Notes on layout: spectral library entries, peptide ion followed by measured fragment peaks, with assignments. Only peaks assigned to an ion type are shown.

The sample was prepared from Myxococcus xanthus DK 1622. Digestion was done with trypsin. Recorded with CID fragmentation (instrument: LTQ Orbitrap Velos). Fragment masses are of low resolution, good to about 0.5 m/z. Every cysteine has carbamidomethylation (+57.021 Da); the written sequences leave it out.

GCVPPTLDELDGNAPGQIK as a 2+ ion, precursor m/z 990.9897
524.5 39 y(5)-H2O
542.5 77 y(5)
543.3 26 y(5) M+1
613.5 38 y(6)
725.6 66 b(7)
726.4 22 b(7) M+1
784.6 44 y(8)
833.2 999 y(16)^2+
899.6 23 y(9)
1141.6 27 y(11)
1197.8 34 b(11)
1256.9 99 y(12)
1439.7 80 b(14)
1567.9 29 y(15)
1665.1 74 y(16)
P(correct): 99%

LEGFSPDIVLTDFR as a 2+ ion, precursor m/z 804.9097
322.2 169 y(2)
447.4 90 b(4)
538.3 228 y(4)
651.4 351 y(5)
655.4 128 y(11)^2+
732.4 159 y(6)-H2O
750.6 224 y(6)
795.9 130 parent-H2O^2+
958.4 155 b(9)
978.8 79 y(8)
1071.7 93 b(10)
1075.7 999 y(9)
1162.7 551 y(10)
1163.7 144 y(10) M+1
1287.8 111 b(12)
1366.9 262 y(12)
P(correct): 90%